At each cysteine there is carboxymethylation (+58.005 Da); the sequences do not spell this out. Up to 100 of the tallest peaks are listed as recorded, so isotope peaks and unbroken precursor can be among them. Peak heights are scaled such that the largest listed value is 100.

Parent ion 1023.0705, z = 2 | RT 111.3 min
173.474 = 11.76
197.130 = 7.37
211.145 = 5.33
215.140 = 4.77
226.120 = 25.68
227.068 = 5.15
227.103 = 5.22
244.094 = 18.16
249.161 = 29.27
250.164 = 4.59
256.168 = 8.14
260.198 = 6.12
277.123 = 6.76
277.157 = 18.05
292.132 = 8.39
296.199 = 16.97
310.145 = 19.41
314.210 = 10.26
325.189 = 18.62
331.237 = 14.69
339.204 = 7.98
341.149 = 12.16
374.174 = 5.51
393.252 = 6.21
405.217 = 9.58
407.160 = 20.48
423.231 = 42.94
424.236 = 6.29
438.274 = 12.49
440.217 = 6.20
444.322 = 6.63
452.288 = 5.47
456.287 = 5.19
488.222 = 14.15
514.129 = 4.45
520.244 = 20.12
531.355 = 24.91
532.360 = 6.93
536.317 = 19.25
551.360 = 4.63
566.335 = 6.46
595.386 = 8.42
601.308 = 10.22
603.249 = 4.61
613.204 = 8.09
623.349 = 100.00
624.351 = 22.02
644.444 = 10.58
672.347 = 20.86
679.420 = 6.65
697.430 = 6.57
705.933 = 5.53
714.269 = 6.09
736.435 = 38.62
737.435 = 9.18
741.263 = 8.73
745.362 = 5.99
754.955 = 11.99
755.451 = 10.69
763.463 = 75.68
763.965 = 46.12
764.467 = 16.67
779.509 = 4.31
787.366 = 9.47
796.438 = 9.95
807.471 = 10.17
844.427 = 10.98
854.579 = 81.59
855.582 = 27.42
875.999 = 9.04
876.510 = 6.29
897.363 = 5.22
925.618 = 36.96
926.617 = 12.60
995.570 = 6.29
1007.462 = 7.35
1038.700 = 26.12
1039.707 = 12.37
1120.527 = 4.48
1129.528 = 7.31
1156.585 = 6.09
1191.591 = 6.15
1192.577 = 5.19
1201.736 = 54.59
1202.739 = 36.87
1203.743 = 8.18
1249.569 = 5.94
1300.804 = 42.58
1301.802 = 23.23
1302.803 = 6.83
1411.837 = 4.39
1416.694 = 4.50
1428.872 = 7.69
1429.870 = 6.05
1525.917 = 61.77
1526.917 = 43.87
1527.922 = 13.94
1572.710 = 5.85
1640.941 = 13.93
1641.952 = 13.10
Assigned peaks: 211.145 is internal PL; 226.120 is internal PQ; 244.094 is internal QD; 249.161 is a(2); 250.164 is a(2) iso1; 260.198 is y(2); 277.123 is internal M[+31.9898]L; 277.157 is b(2); 292.132 is internal YQ; 314.210 is y(3)-NH3; 325.189 is internal PQV; 331.237 is y(3); 341.149 is internal QDP; 405.217 is b(3); 407.160 is internal YQD; 440.217 is internal DPQV; 444.322 is y(4); 488.222 is internal PQVM[+31.9898]; 520.244 is b(4); 531.355 is y(5); 532.360 is y(5) iso1; 595.386 is internal PLISIA; 601.308 is internal PQVM[+31.9898]L; 644.444 is y(6); 672.347 is internal PQVM[+31.9898]LA; 705.933 is y(13)-H2O²⁺; 745.362 is b(6); 754.955 is y(14)-NH3²⁺; 755.451 is y(14)-NH3²⁺ iso1; 763.463 is y(14)²⁺; 763.965 is y(14)²⁺ iso1; 764.467 is y(14)²⁺ iso2; 844.427 is b(7); 854.579 is y(8); 855.582 is y(8) iso1; 875.999 is y(16)-H2O²⁺; 925.618 is y(9); 926.617 is y(9) iso1; 1007.462 is b(8); 1038.700 is y(10); 1039.707 is y(10) iso1; 1191.591 is b(10); 1201.736 is y(11); 1202.739 is y(11) iso1; 1203.743 is y(11) iso2; 1300.804 is y(12); 1301.802 is y(12) iso1; 1302.803 is y(12) iso2; 1411.837 is y(13)-NH3; 1428.872 is y(13); 1429.870 is y(13) iso1; 1525.917 is y(14); 1526.917 is y(14) iso1; 1527.922 is y(14) iso2; 1640.941 is y(15); 1641.952 is y(15) iso1
Leading candidate: IYQDPQVM[+31.9898]LAPLISIALK
Certainty: probable, 90%
Modifications: dioxidation on M8 | Chemical formula: C94H157N21O27S | Calculated monoisotopic mass: 2044.1278 Da | Explained intensity: 68% | Cleavages seen: 14 of 17 | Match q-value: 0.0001 | Stretches of unproven order: I1-Y2, P11-L12, L17-K18

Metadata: organism=Sus scrofa. Conditions of this sample: material: small intestinal submucosa; treatment: decellularized (commercial). Proteins were cut into peptides with trypsin. Instrument = Orbitrap Fusion.